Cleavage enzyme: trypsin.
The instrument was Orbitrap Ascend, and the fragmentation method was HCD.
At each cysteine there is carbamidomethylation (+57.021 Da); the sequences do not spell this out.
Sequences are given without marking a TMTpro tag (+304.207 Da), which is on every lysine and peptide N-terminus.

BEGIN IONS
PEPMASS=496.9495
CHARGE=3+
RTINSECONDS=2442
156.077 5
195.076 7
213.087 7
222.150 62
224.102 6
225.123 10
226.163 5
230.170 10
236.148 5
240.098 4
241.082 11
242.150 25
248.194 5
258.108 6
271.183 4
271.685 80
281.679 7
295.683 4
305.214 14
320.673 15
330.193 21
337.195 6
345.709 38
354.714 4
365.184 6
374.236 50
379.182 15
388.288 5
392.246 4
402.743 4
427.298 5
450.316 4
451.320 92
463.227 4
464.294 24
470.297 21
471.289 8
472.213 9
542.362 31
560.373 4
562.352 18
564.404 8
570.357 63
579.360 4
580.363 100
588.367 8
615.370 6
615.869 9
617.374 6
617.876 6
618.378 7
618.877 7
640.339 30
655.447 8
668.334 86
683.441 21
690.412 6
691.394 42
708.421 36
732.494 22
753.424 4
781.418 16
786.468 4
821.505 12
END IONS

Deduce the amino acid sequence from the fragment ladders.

The 3+ precursor at m/z 496.9495 corresponds to a neutral mass of 1487.827 Da.

Beginning at water plus a proton (19.018), read the y ions from the C-terminus:
y1 451.320: +432.302 = K(+304.21)
y2 580.363: +129.043 = E
y3 708.421: +128.058 = Q
y4 821.505: +113.084 = L/I
Interval from the last y ion to the full peptide (MH+): 667.33 = an unresolved gap

The b ladder begins at 1.007 (a proton) and is read from the N-terminus:
b1 472.213: +471.206 = S(+79.97) with the terminal +304.21
b3 668.334: +196.121 = a mass that would fit P + V
b4 781.418: +113.084 = L/I
The last b ion falls 689.41 short of MH+ minus water, which corresponds to an unresolved gap

The steps fix S[Phospho](196.121 Da)LQEK, where a mass stands for residues that they leave open. L is written for L/I.

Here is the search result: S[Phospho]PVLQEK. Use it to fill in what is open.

196.121: PV, 196.121 by calculation
Calculated mass 1487.825 Da; observed 1487.827 Da.

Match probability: 0.99
Fragment annotation:
226.163	y1++
240.098	QE-H2O internal
242.150	LQ internal
258.108	QE internal
281.679	y2-H2O++
305.214	whole tag
345.709	y3-H2O++
354.714	y3++
402.743	y4-NH3++
451.320	y1
464.294	parent-H3PO4+++
471.289	b2-H3PO4
472.213	b1
562.352	y2-H2O
570.357	b3-H3PO4
580.363	y2
640.339	a3
668.334	b3
683.441	b4-H3PO4
690.412	y3-H2O
691.394	y3-NH3
708.421	y3
753.424	a4
781.418	b4
821.505	y4